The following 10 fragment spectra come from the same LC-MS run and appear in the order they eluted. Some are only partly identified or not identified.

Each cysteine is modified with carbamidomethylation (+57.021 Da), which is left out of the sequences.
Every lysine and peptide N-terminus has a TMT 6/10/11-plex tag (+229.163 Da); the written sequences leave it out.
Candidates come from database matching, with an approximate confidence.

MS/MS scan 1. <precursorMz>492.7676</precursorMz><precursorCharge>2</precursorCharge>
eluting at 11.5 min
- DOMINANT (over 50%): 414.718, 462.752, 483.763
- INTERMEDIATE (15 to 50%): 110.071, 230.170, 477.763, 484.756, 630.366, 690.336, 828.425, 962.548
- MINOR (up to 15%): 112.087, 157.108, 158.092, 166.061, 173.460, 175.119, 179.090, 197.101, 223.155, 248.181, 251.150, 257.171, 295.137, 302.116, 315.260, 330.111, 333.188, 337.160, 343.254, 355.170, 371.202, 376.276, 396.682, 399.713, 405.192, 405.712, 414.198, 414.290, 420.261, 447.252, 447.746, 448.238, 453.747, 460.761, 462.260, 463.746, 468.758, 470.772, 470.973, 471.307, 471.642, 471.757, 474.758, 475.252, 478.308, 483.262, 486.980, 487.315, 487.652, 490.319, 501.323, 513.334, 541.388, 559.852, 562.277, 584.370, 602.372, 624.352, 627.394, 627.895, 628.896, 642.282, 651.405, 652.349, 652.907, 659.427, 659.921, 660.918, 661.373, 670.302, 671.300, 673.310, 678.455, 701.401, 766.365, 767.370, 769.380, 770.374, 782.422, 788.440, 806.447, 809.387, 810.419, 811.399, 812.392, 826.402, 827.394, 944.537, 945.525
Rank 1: IASEASR and a sodium ion in place of a proton (+21.982 Da), position not fixed by the fragments (prob. 0.40)
Precursor neutral mass: 983.521 Da
Matched peaks: immonium R-NH3 (112.087); y1-H2O (157.108); y1-NH3 (158.092); y1 (175.119); tag ion (230.170); a1 (315.260); y3 (333.188); b1 (343.254); b2 (414.290); p-H2O++ (483.763); b3 (501.323); a4 (624.352); y6 (642.282); b4 (652.349); a6 (782.422); b6 (810.419)

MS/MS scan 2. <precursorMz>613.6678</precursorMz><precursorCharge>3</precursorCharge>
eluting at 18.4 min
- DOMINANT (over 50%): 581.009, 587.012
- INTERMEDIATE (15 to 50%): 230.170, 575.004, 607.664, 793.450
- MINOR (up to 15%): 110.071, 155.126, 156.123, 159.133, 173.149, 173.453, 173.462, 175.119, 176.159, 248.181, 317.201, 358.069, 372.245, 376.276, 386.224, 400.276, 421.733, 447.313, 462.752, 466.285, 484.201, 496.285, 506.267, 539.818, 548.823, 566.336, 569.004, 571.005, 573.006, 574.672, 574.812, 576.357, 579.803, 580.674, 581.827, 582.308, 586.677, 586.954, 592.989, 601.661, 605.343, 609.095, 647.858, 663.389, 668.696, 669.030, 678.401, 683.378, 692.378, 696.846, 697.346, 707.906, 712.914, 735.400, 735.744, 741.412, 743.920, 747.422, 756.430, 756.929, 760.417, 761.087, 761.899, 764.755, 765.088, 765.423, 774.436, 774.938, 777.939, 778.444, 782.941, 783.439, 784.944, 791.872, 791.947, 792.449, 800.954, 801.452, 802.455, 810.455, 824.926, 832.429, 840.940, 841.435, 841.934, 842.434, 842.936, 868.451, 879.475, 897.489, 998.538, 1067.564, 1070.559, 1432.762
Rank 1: SS(ph)KTSFSEAK (prob. 0.98)
Modified residues: phosphorylation on S2; Elemental formula: C69[13C]12H135N15[15N]3O27P; Protein match: Uncharacterized protein CXorf66 (CXorf66, Q5JRM2); Taxon: Homo sapiens; Precursor neutral mass: 1837.982 Da
Matched peaks: tag ion (230.170); b1 (317.201); b3-H3PO4++ (372.245); y1 (376.276); b2-H3PO4 (386.224); y2 (447.313); b4-H2O++ (462.752); b5-H3PO4++ (466.285); b2 (484.201); b5-H2O++ (506.267); b6-H3PO4++ (539.818); y3 (576.357); b6-H2O++ (579.803); p-H3PO4+++ (581.009); p-H2O+++ (607.664); b8-H3PO4++ (647.858); y4 (663.389); y8++ (678.401); b9-H3PO4++ (683.378); b8++ (696.846); b8++ isotope (697.346); y9-H3PO4++ (712.914); y9++ (761.899); y5-H2O (792.449); y5 (810.455); y6-H2O (879.475); y6 (897.489); y7 (998.538)

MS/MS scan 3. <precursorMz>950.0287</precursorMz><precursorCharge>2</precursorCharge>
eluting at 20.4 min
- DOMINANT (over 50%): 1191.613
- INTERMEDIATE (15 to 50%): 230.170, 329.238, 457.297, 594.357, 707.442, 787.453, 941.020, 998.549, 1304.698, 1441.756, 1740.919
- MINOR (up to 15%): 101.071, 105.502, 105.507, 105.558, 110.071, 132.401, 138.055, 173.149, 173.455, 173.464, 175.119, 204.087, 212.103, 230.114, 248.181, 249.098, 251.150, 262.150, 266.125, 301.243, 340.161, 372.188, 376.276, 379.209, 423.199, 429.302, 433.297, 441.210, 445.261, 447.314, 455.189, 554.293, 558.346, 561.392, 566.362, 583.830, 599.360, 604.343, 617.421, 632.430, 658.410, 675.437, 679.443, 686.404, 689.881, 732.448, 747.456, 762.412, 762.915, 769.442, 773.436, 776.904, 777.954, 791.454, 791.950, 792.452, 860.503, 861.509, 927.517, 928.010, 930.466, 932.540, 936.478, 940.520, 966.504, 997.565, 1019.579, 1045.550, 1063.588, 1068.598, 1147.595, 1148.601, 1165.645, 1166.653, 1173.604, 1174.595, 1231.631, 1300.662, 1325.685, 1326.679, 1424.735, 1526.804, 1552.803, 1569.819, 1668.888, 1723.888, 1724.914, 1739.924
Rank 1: VQHLPQNTFTQISR isolated at M+1 (prob. 0.99)
Modified residues: only the fixed ones; Elemental formula: C81[13C]4H137N24[15N]O24; Protein match: Fibrous sheath-interacting protein 2 (FSIP2, Q5CZC0); Taxon: Homo sapiens; Precursor neutral mass: 1898.043 Da (M+1 peak)
Matched peaks: immonium Q (101.071); immonium H (110.071); y1 (175.119); int. TQ-H2O (212.103); int. TQ (230.114); tag ion (230.170); int. HL (251.150); y2 (262.150); int. QH (266.125); a1 (301.243); b1 (329.238); int. PQN (340.161); int. QHL (379.209); a2 (429.302); int. PQNT (441.210); b2 (457.297); a3 (566.362); b3 (594.357); y5 (604.343); a4 (679.443); b4 (707.442); b11++ (762.412); b11++ isotope (762.915); y13-NH3++ (776.904); p-H2O++ (940.520); p-NH3++ (941.020); y8 (966.504); y10-H2O (1173.604); y10-NH3 (1174.595); y10 (1191.613); y11 (1304.698); y12-NH3 (1424.735); y12 (1441.756); y13-NH3 (1552.803); y13 (1569.819)

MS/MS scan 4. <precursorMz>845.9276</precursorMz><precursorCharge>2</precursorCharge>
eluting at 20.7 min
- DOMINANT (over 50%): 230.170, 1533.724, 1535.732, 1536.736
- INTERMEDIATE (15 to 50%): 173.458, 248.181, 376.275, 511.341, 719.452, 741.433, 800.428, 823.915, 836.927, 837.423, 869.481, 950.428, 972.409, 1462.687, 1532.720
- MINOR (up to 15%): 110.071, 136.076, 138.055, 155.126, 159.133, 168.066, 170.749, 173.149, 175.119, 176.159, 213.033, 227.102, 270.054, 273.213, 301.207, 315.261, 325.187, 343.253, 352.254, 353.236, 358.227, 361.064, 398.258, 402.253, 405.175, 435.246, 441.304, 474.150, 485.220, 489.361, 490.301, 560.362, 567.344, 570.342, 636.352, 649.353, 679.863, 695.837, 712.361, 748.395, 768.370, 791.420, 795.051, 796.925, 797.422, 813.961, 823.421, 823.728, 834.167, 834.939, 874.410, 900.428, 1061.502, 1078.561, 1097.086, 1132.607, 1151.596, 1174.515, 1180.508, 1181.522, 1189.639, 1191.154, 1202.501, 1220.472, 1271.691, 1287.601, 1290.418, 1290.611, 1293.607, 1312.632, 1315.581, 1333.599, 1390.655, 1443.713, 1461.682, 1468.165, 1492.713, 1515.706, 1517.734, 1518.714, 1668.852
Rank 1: ATCLCDTEIK with a sodium ion in place of a proton (+21.982 Da); the site is not settled (prob. 0.90)
Protein match: Cysteine-rich secretory protein 1 (CRISP1, P54107); Taxon: Homo sapiens; Precursor neutral mass: 1689.841 Da
Matched peaks: tag ion (230.170); a1 (273.213); b1 (301.207); y1 (376.275); b2 (402.253); y2 (489.361); y9++ (695.837); y4 (719.452); p-H2O++ (836.927); p-NH3++ (837.423); b6 (972.409); b8 (1202.501); b9 (1315.581); y9 (1390.655)

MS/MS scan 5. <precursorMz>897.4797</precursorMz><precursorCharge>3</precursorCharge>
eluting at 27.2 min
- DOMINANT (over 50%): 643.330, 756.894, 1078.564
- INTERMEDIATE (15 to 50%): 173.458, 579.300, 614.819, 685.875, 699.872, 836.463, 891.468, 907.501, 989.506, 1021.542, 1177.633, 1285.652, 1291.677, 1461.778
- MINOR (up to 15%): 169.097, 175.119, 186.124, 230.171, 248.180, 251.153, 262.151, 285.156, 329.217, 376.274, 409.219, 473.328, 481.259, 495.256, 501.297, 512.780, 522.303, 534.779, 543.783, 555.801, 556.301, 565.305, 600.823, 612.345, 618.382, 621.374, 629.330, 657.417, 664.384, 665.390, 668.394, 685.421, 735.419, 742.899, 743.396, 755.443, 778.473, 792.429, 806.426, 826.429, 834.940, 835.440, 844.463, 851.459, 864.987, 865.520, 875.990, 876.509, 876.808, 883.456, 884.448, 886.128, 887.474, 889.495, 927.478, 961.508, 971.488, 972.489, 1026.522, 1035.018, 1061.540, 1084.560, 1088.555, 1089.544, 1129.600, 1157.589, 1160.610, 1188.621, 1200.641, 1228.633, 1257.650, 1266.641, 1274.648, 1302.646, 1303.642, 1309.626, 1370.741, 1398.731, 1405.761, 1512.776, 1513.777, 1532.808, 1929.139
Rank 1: RDAICGSPAAGLNVGNATNVIFSR isolated at M+1 (prob. 0.99)
Modified residues: only the fixed ones; Elemental formula: C111[13C]4H190N35[15N]O36S; Protein match: Cilia- and flagella-associated protein 52 (CFAP52, Q8N1V2); Taxon: Homo sapiens; Precursor neutral mass: 2689.417 Da (M+1 peak)
Matched peaks: int. PA (169.097); y1 (175.119); tag ion (230.171); b2++ (251.153); y2 (262.151); int. GLN (285.156); y3 (409.219); b7++ (495.256); b2 (501.297); y4 (522.303); b8-H2O++ (534.779); b8++ (543.783); b9++ (579.300); b10++ (614.819); y5 (621.374); b11++ (643.330); b4-NH3 (668.394); b4 (685.421); b12++ (699.872); y6 (735.419); b13++ (756.894); b14++ (806.426); b15-NH3++ (826.429); b15++ (834.940); b15++ isotope (835.440); y7 (836.463); b16-NH3++ (883.456); y8-H2O (889.495); p-NH3+++ (891.468); y8 (907.501); b17++ (927.478); a7 (961.508); b7-H2O (971.488); b7-H2O isotope (972.489); b7 (989.506); y9 (1021.542); b19++ (1035.018); y10-NH3 (1061.540); y10 (1078.564); b20++ (1084.560); a9 (1129.600); b9 (1157.589); y11-NH3 (1160.610); y11 (1177.633); a10 (1200.641); b10 (1228.633); a11 (1257.650); y12-NH3 (1274.648); b11 (1285.652); y12 (1291.677); a12 (1370.741); b12 (1398.731); y14 (1461.778); b13 (1512.776); b13 isotope (1513.777); y15 (1532.808)

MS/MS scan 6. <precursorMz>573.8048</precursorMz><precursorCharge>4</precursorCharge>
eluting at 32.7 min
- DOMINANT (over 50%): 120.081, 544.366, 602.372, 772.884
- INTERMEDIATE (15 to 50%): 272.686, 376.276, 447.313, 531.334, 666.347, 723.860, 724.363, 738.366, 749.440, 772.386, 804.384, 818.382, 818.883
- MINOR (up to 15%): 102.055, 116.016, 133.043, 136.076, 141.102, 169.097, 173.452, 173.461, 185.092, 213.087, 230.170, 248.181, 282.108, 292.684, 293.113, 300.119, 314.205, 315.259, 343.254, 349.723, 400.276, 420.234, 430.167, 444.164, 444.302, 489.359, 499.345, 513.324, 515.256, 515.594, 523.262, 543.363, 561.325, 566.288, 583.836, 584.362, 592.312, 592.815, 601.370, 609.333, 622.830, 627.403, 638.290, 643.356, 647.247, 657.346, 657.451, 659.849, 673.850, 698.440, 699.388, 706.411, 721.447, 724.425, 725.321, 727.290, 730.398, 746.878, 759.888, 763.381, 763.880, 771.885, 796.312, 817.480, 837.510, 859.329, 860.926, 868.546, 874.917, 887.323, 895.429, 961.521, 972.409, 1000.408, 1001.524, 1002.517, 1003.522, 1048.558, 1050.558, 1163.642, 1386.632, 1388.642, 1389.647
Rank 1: LTSAFPDSLYECLPAK and a sodium ion in place of a proton (+21.982 Da), position not fixed by the fragments (prob. 0.90)
Protein match: A-kinase anchor protein 3 (AKAP3, O75969); Taxon: Homo sapiens; Precursor neutral mass: 2291.190 Da
Matched peaks: immonium F (120.081); immonium C(cam) (133.043); immonium Y (136.076); int. PA-CO (141.102); int. PA (169.097); int. PD-CO (185.092); int. PD (213.087); tag ion (230.170); y3++ (272.686); int. PDS-H2O (282.108); int. PDS (300.119); a1 (315.259); b1 (343.254); y1 (376.276); b2 (444.302); y2 (447.313); b3-H2O (513.324); b3 (531.334); y3 (544.366); y7++ (566.288); b4-H2O (584.362); b4 (602.372); y8++ (622.830); y9-H2O++ (657.346); y4 (657.451); y9++ (666.347); a5 (721.447); y10++ (723.860); y10++ isotope (724.363); int. PDSLYE(na) (727.290); b5 (749.440); y11-H2O++ (763.381); y11-NH3++ (763.880); y11++ (772.386); y11++ isotope (772.884); y5 (817.480); b7 (961.521); b8 (1048.558)

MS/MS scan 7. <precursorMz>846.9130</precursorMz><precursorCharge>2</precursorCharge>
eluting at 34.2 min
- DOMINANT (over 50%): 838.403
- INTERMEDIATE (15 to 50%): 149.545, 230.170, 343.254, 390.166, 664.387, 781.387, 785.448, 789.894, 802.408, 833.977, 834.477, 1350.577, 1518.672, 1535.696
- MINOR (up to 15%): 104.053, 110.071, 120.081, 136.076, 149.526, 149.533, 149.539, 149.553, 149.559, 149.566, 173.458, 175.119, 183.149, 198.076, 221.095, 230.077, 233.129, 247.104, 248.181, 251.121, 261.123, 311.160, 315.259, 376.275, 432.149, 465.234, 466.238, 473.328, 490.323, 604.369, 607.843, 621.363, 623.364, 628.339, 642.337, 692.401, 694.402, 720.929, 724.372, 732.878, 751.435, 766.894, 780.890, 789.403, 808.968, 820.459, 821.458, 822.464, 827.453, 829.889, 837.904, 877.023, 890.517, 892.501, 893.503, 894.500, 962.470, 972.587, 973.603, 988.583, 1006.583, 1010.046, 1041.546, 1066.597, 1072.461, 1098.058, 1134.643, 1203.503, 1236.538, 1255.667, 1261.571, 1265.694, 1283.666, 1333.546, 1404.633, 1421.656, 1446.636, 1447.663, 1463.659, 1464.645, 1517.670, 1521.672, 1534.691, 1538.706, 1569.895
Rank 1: LFMAQALQEYNN, carrying a sodium ion in place of a proton (+21.982 Da) at an undetermined site (prob. 0.60)
Precursor neutral mass: 1691.811 Da
Matched peaks: immonium M (104.053); immonium F (120.081); immonium Y (136.076); y2-NH3 (230.077); tag ion (230.170); y2 (247.104); a1 (315.259); b1 (343.254); b2 (490.323); b3 (621.363); b4 (692.401); b5 (820.459); p-H2O++ (837.904); p-NH3++ (838.403); y9 (1072.461); y10 (1203.503); a9 (1255.667); b9 (1283.666); y11-NH3 (1333.546); y11 (1350.577)

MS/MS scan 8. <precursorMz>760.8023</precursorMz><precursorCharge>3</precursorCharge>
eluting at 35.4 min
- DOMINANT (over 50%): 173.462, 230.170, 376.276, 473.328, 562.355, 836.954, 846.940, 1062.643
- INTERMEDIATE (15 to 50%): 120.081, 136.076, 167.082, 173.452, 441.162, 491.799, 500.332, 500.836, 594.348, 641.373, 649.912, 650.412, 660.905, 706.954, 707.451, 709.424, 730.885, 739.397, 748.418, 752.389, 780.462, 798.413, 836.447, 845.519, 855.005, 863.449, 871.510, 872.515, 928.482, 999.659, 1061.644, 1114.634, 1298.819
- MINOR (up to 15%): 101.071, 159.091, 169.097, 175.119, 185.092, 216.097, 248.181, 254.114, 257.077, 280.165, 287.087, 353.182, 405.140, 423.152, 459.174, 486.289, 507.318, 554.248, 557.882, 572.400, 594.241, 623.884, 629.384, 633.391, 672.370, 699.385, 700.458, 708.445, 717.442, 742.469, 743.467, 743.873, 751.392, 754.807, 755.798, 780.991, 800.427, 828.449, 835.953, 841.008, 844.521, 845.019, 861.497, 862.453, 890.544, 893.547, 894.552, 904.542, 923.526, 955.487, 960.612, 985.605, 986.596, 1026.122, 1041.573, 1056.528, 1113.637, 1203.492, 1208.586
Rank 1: KALLDIADLFQVPK + a sodium ion in place of a proton (+21.982 Da) (site open) (prob. 0.90)
Protein match: Carnitine O-palmitoyltransferase 1, muscle isoform (CPT1B, Q92523); Taxon: Homo sapiens; Precursor neutral mass: 2279.385 Da
Matched peaks: immonium Q (101.071); immonium F (120.081); tag ion (230.170); y1 (376.276); y2 (473.328); b5++ (500.332); b5++ isotope (500.836); y3 (572.400); y9++ (641.373); b8++ (660.905); y4 (700.458); b9-H2O++ (708.445); b9++ (717.442); p-H2O+++ (754.807); b11++ (855.005); b12++ (904.542); y6 (960.612); b5 (999.659)

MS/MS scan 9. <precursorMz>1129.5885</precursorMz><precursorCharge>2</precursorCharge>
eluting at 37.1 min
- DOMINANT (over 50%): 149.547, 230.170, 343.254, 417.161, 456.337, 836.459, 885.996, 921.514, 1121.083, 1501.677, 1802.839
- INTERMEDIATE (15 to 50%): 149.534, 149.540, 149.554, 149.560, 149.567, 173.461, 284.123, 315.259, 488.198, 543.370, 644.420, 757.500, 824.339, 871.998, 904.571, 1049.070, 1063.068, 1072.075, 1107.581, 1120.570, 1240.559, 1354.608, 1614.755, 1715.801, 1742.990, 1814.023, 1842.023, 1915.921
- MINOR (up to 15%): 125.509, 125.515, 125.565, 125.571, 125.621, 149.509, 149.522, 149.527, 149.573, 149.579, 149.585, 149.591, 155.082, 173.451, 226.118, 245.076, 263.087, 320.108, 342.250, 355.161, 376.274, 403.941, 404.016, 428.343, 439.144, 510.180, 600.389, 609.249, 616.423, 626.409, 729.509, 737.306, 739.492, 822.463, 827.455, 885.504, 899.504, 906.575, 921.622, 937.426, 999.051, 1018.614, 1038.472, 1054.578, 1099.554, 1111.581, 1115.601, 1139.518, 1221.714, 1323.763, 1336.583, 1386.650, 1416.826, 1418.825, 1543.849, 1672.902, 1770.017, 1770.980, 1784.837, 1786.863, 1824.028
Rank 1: no confident match
Precursor neutral mass: 2257.162 Da

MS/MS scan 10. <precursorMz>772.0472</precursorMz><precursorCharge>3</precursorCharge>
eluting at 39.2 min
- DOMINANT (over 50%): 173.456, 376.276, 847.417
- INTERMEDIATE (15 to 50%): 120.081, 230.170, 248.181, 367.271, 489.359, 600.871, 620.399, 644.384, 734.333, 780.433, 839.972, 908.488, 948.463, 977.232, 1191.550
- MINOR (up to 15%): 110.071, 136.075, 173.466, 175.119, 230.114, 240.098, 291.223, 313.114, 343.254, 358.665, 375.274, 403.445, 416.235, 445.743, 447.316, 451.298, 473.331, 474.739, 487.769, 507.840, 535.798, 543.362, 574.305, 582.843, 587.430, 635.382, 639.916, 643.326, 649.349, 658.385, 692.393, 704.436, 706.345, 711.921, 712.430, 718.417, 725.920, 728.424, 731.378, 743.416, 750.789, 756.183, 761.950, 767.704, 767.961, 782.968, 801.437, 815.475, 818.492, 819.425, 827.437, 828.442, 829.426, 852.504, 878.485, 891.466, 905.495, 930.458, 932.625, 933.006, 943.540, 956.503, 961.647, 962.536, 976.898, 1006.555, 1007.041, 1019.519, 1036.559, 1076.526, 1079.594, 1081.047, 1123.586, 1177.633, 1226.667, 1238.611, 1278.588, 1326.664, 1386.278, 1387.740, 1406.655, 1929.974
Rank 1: GEGTCITQN(deam)SQQCMLK (prob. 0.99)
Modified residues: deamidation on N9; Elemental formula: C88[13C]8H162N24[15N]2O33S3; Protein match: Acrosomal protein SP-10 (ACRV1, P26436); Taxon: Homo sapiens; Precursor neutral mass: 2313.120 Da
Matched peaks: tag ion (230.170); y1 (376.276); b2 (416.235); y2 (489.359); b4 (574.305); y3 (620.399); a5 (706.345); b5 (734.333); y4 (780.433); a6 (819.425); b6 (847.417); y5-NH3 (891.466); y5 (908.488); b7-H2O (930.458); b7 (948.463); y6-NH3 (1019.519); y6 (1036.559); b8 (1076.526); y7 (1123.586); b9 (1191.550); y8 (1238.611); b10 (1278.588); b11 (1406.655)

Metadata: Organism(s): Homo sapiens. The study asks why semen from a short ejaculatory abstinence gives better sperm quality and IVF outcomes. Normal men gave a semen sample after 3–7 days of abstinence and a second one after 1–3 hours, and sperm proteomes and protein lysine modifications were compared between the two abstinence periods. Sample details: material: sperm from semen; clinical group: normal. The digesting enzyme was trypsin. Fragment spectra were generated by HCD and measured on Orbitrap Fusion.